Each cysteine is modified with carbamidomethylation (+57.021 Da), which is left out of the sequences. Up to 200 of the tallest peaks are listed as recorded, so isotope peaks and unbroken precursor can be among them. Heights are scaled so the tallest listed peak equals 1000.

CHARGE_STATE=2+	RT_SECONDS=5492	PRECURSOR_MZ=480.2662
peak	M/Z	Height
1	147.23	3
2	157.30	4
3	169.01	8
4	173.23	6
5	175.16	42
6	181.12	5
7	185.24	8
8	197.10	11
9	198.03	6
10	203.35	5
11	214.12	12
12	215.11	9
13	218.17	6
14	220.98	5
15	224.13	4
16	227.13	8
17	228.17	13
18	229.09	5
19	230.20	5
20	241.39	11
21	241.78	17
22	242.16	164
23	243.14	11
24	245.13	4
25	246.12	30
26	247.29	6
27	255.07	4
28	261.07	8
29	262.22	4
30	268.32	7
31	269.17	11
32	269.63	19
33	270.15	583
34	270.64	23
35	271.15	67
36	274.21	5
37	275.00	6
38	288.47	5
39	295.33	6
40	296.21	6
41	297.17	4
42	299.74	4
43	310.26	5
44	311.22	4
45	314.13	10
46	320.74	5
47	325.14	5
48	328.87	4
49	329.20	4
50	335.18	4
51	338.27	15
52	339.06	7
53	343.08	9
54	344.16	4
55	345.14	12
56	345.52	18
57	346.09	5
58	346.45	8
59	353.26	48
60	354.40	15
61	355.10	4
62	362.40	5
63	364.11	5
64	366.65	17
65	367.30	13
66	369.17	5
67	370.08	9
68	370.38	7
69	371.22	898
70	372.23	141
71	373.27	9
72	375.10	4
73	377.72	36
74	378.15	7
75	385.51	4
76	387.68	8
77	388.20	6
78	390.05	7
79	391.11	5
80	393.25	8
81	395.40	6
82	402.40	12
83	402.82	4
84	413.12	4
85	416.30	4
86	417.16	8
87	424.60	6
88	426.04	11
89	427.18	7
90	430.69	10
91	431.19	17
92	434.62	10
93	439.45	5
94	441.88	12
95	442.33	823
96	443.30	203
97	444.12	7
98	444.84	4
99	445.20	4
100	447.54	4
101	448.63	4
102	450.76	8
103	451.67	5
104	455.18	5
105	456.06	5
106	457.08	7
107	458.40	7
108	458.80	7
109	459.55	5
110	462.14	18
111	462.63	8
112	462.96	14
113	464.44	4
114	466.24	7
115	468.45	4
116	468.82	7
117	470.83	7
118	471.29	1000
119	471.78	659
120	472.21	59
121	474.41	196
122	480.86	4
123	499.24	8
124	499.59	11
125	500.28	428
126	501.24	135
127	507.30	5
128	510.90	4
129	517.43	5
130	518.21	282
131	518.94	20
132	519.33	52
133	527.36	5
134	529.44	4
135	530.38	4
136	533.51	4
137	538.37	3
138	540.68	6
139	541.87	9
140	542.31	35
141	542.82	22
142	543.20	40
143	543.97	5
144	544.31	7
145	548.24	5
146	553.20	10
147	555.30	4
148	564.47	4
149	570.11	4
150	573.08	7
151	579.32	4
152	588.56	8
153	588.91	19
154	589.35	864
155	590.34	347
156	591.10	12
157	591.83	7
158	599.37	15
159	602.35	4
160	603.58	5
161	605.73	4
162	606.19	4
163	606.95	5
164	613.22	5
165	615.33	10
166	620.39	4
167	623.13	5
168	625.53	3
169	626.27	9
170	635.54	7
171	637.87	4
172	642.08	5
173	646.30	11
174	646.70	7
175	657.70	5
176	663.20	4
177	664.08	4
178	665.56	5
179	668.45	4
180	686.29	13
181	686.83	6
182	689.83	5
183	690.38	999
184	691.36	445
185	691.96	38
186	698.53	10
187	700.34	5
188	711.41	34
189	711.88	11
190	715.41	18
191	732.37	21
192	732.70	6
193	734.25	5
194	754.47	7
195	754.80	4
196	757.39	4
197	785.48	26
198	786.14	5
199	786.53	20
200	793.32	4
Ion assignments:
175.16,y1
246.12,y2
442.33,y4
589.35,y5
690.38,y6
270.15,b3
371.22,b4
518.21,b5
353.26,b4-H2O
500.28,b5-H2O
242.16,a3
471.29,p-H2O++
354.40,b4-H2O M+1
372.23,b4 M+1
443.30,y4 M+1
501.24,b5-H2O M+1
590.34,y5 M+1
691.36,y6 M+1
Suggested sequence: [Formyl]-AGLTFPVAR
Posterior probability: 0.90
Elemental formula: C44H70N12O12; Precursor mass error: -6.0 ppm; Protein match: Histone H2A (AB1Y20_020828, A0AB34JUP3); Protein positions: 20-28; Species: Prymnesium parvum; Observed mass: 958.518 Da; Stretches of unproven order: A1-L3, P6-V7

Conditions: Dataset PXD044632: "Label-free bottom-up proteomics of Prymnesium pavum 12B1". The biological source of the sample is Prymnesium parvum. The sample: strain: 12B1; material: lyophilized cell pellet; extract: tryptic peptides (urea/SDS lysate). The peptides come from proteins digested with trypsin. The peptide ions were fragmented by CID; the mass spectrometer was Orbitrap Fusion. Fragment m/z values are accurate only to about 0.5.